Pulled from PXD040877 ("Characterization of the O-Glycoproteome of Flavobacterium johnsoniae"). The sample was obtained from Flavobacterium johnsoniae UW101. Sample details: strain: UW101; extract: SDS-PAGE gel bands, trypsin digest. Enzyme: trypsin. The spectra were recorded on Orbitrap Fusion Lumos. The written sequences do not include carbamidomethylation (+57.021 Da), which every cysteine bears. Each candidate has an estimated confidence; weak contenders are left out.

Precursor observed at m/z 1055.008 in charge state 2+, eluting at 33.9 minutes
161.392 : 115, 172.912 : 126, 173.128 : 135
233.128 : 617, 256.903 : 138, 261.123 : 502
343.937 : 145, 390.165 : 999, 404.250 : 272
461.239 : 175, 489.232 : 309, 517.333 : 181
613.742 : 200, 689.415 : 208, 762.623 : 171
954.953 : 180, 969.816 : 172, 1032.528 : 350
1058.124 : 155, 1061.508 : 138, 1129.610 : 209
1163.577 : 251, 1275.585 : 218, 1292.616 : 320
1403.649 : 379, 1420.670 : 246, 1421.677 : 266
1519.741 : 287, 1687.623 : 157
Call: SLPYEVQEMNNDATLKEK - 99%
Molecular formula: C90H145N23O33S
Explained intensity: 77%
Bond coverage: 10 of 17
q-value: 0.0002
Protein match: Carboxyl-terminal processing peptidase-1 (Fjoh_1430, A5FK03)
Protein positions: 664-681
Taxon: Flavobacterium johnsoniae
Measured neutral mass: 2108.001 Da
Stretches of unproven order: S1-L2, P3-Y4, N10-D12, A13-T14, K16-K18
Ion assignments:
161.392 : 115 [?], 172.912 : 126 [?], 173.128 : 135 [a2]
233.128 : 617 [internal-PY-CO], 256.903 : 138 [?], 261.123 : 502 [internal-PY]
343.937 : 145 [?], 390.165 : 999 [internal-PYE], 404.250 : 272 [y3]
461.239 : 175 [b4], 489.232 : 309 [internal-PYEV], 517.333 : 181 [y4]
613.742 : 200 [?], 689.415 : 208 [y6], 762.623 : 171 [?]
954.953 : 180 [y16(2+)], 969.816 : 172 [?], 1032.528 : 350 [y9]
1058.124 : 155 [?], 1061.508 : 138 [?], 1129.610 : 209 [?]
1163.577 : 251 [y10], 1275.585 : 218 [y11-NH3], 1292.616 : 320 [y11]
1403.649 : 379 [y12-NH3], 1420.670 : 246 [y12], 1421.677 : 266 [y12 isotope]
1519.741 : 287 [y13], 1687.623 : 157 [?]